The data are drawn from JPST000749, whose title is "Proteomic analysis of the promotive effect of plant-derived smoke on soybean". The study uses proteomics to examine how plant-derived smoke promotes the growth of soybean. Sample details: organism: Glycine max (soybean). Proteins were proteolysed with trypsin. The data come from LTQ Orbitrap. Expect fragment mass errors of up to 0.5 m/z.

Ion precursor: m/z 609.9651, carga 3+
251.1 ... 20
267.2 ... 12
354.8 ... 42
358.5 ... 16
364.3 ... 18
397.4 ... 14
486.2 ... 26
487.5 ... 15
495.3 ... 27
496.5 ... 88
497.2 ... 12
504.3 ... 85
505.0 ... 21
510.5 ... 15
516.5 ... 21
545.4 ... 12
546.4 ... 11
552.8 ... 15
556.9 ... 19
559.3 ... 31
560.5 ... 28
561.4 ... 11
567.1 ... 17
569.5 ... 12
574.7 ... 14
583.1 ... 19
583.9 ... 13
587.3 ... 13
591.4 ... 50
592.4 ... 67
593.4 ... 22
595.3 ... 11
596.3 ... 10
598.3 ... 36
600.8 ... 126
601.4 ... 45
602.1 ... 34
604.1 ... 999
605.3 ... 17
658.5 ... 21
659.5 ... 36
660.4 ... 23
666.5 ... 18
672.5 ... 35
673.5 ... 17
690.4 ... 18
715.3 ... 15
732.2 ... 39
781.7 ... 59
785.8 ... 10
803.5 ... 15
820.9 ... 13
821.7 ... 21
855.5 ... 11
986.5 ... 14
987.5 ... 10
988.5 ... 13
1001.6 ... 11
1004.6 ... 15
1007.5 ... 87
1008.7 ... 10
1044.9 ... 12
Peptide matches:
1. EHVMNPLPQATNPDHK (99%)
PTMs: none
Precursor mass error: +0.1 ppm
Matched intensity: 59%
Cleavages seen: 6 of 15
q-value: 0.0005
Neutral mass: 1826.873 Da
Annotation: {"496.5": "y4", "1007.5": "y9", "504.3": "y9 2+", "732.2": "y13 2+", "781.7": "y14 2+", "354.8": "b6 2+", "821.7": "b7", "559.3": "b10 2+", "592.4": "y5-H2O", "604.1": "precursor-H2O 3+"}